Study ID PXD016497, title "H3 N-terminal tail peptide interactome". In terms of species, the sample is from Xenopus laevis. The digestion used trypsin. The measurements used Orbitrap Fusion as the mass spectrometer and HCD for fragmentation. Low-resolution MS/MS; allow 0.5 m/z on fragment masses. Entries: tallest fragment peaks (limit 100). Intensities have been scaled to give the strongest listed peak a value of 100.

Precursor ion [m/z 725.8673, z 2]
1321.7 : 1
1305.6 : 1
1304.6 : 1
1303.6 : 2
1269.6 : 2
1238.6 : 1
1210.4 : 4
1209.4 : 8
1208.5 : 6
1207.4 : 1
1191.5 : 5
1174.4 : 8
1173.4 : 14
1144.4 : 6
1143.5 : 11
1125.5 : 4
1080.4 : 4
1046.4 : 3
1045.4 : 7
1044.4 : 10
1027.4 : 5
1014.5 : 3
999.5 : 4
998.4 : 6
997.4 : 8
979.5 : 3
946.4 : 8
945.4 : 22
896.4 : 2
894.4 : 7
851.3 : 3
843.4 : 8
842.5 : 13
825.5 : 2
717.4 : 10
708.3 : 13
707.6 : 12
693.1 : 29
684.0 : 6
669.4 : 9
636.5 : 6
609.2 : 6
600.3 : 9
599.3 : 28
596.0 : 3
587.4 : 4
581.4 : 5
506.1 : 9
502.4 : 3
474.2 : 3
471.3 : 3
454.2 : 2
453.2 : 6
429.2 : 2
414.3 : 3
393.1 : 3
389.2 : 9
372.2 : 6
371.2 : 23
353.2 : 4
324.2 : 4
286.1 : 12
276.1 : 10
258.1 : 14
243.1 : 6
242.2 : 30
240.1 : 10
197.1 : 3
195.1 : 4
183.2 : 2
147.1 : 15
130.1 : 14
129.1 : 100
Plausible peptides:
1. LKEC[+31.9898]CDKPLLEK: likely, 80%
2. LKECC[+31.9898]DKPLLEK: long shot, 10%
From protein: Albumin (ALB, P02769); Measured neutral mass: 1449.720 Da
Interpreted peaks, taking the likeliest candidate:
m/z 129.1: y1-H2O
m/z 242.2: b2
m/z 599.3: y5
m/z 371.2: b3
m/z 945.4: y8
m/z 147.1: y1
m/z 258.1: y2-H2O
m/z 842.5: y7
m/z 276.1: y2
m/z 1044.4: b9-H2O
m/z 389.2: y3
m/z 506.1: b4
m/z 600.3: y5 13C
m/z 669.4: y11²⁺
m/z 843.4: y7 13C
m/z 1209.4: y10
m/z 946.4: y8 13C
m/z 609.2: b5
m/z 1191.5: y10-H2O
m/z 353.2: b3-H2O
m/z 1210.4: y10 13C
m/z 1080.4: y9
m/z 502.4: y4
m/z 1304.6: b11